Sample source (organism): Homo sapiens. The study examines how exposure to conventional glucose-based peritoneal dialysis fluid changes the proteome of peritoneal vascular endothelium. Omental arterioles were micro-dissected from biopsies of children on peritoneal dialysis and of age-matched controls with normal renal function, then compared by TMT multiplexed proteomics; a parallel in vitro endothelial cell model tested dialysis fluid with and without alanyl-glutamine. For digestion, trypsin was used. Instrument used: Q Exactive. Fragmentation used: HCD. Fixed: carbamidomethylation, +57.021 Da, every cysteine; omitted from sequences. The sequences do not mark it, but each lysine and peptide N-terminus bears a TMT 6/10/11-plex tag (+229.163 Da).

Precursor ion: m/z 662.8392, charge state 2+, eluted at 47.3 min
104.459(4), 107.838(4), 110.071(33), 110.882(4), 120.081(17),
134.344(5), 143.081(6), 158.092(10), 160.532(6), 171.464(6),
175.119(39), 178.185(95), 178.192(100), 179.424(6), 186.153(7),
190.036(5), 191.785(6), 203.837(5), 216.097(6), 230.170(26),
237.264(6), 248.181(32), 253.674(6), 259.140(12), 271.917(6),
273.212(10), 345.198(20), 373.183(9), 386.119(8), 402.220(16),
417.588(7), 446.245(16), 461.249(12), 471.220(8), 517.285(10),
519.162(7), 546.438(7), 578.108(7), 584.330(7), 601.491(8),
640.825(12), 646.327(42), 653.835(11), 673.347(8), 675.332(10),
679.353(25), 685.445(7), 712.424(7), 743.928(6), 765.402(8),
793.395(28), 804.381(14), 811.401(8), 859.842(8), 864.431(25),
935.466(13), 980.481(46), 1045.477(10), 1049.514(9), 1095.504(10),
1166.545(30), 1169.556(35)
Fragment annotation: {"y9": 980.481, "b4": 646.327, "y1": 175.119, "b5": 793.395, "tag ion": 230.170, "y6": 679.353, "b6": 864.431, "b1": 345.198, "imm. F": 120.081, "b2": 446.245, "b7": 935.466, "y2-17": 259.140, "y4": 461.249, "precursor-18(2+)": 653.835, "y1-17": 158.092, "b3": 517.285, "y3-17": 373.183, "b8": 1049.514, "a5": 765.402}
Best hit: DTAEFAANTR
Reliability: 0.99
Other contenders: none close
Calculated monoisotopic mass: 1323.6622 Da
Precursor mass error: +1.3 ppm
Intensity explained: 39%
Backbone bonds with an ion: 9 of 9
From protein: Perilipin-1 (PLIN1, O60240)
Location: 159-168
Taxon: Homo sapiens
Measured neutral mass: 1323.664 Da